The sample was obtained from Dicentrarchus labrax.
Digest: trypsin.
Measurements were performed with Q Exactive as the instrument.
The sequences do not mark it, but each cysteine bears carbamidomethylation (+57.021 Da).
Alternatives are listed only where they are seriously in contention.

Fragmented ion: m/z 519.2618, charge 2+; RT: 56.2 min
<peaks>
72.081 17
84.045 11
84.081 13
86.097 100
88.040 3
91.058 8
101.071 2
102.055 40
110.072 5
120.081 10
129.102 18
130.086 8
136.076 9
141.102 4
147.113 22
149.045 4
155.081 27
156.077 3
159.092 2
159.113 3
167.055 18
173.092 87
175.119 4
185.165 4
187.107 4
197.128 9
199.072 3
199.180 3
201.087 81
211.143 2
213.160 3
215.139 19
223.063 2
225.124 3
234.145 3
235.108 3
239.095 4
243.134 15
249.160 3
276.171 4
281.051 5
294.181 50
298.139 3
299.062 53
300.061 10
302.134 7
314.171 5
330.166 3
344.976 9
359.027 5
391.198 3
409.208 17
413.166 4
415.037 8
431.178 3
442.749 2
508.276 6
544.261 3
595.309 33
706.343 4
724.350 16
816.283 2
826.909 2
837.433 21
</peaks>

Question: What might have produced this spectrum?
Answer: AELESVDFK
How sure: confident, 99%

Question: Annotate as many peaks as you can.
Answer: 72.081 -> V immonium; 84.045 -> E-H2O immonium; 84.081 -> K-NH3 immonium; 86.097 -> L/I immonium; 88.040 -> D immonium; 102.055 -> E immonium; 120.081 -> F immonium; 129.102 -> y1-H2O+; 130.086 -> y1-NH3+; 147.113 -> y1+; 159.113 -> int SV-CO; 173.092 -> a2+; 187.107 -> int SV; 201.087 -> b2+; 215.139 -> int EL-CO; 225.124 -> int EL-H2O; 243.134 -> int EL; 276.171 -> y2-H2O+; 294.181 -> y2+; 302.134 -> int SVD; 314.171 -> b3+; 330.166 -> int LES; 391.198 -> y3-H2O+; 409.208 -> y3+; 431.178 -> int ESVD; 508.276 -> y4+; 595.309 -> y5+; 706.343 -> y6-H2O+; 724.350 -> y6+; 837.433 -> y7+

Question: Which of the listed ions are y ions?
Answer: y1, y2, y3, y4, y5, y6 and y7.

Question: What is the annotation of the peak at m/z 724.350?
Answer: The peak at m/z 724.350 is assigned to y6+, which represents the last 6 residues (ESVDFK), charge 1+.

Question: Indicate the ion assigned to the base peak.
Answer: m/z 86.097, ion L/I immonium, the immonium ion of leucine or isoleucine.